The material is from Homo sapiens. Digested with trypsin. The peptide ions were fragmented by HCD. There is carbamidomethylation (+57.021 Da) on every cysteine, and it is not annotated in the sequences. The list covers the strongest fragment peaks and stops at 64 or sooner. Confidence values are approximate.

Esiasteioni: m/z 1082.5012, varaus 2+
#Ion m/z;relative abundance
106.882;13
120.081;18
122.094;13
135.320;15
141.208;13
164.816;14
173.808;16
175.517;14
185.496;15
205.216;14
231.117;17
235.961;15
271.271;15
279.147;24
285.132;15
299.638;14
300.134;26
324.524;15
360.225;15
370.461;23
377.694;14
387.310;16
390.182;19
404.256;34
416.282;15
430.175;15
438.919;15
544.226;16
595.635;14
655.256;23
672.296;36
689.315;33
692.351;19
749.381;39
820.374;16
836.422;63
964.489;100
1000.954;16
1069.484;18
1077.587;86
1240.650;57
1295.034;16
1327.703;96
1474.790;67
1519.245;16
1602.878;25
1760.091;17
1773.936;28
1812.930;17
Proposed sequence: FGGQGNQFSYIQSGCQSGIK selected as M+1 (prob. 0.55); anything else (prob. 0.45)
Fragment assignments:
mz,ion
404.256,y4
692.351,y6
390.182,b4
430.175,b5-NH3
544.226,b6-NH3
120.081,immonium F